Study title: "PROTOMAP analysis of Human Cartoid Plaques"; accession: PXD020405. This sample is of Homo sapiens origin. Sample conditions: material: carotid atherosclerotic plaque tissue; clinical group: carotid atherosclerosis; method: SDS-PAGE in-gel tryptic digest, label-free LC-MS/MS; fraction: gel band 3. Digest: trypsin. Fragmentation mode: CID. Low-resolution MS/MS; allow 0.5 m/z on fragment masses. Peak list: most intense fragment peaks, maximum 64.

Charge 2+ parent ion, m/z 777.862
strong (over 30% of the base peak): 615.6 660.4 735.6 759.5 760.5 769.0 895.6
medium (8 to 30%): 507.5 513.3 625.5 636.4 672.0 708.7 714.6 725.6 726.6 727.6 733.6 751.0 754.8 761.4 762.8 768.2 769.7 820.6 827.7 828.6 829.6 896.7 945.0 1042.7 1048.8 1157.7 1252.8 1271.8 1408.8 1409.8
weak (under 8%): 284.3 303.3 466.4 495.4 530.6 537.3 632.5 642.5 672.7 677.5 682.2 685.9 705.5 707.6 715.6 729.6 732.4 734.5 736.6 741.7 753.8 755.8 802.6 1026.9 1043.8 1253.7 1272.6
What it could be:
1. [+27.9949]-VGVNDFC[+57.0215]PMGFGVK: 0.85
2. another sequence or form: 0.15
PTMs: formylation on the N-terminus and carbamidomethylation on C7
Elemental formula: C69H103N17O20S2
Monoisotopic mass: 1553.7007 Da
Share of listed intensity explained: 52%
Backbone bonds with an ion: 10 of 13
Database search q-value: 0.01
Protein match: Biglycan (BGN, P21810)
Residues: 315-328
Precursor neutral mass: 1553.709 Da
Assigned peaks: 735.6 y7, 895.6 y8, 769.0 precursor-H2O 2+, 660.4 b6, 820.6 b7, 1252.8 b11, 513.3 b5, 1042.7 y9, 636.4 y11 2+, 507.5 y5, 1271.8 y11, 896.7 y8 isotope, 1408.8 b13, 1157.7 y10, 714.6 y13 2+, 705.5 y13-H2O 2+, 632.5 a6, 495.4 b5-H2O, 685.9 y12 2+, 736.6 y7 isotope, 303.3 y3, 284.3 b3, 1043.8 y9 isotope, 1272.6 y11 isotope, 802.6 b7-H2O, 642.5 b6-H2O